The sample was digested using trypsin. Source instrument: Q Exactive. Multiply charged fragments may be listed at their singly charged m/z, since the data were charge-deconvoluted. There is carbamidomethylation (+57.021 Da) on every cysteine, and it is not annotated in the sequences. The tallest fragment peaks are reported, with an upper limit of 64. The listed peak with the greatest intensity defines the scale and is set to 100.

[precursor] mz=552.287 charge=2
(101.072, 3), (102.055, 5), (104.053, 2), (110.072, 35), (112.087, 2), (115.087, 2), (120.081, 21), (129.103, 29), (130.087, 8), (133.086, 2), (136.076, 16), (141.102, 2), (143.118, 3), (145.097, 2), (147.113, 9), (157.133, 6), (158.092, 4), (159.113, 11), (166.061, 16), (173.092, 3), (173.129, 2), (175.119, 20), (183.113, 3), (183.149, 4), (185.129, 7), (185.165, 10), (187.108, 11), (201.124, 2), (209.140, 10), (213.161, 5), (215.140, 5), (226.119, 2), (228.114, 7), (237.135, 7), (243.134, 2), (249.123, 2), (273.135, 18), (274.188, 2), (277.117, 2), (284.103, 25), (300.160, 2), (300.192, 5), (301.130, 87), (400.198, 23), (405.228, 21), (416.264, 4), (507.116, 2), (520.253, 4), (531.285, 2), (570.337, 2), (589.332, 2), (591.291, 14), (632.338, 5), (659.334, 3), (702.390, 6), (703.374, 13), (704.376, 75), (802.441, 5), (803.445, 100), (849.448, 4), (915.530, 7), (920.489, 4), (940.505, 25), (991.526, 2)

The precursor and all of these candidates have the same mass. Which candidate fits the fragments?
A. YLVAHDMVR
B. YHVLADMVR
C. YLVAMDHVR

(B)
Counting the matched b and y ions gives 5 for A, 10 for B and 3 for C.

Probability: 0.99
Fragment assignments:
ion	m/z
y7	803.445
b2	301.130
y6	704.376
immonium H	110.072
y8	940.505
b3	400.198
y3	405.228
y1	175.119
a2	273.135
immonium Y	136.076
y5	591.291
int(HV-CO)	209.140
int(VL-CO)	185.165
int(LA)	185.129
int(HV)	237.135
int(LA-CO)	157.133
int(VL)	213.161
y1-NH3	158.092
y4	520.253
y2	274.188
immonium M	104.053
immonium R-NH3	112.087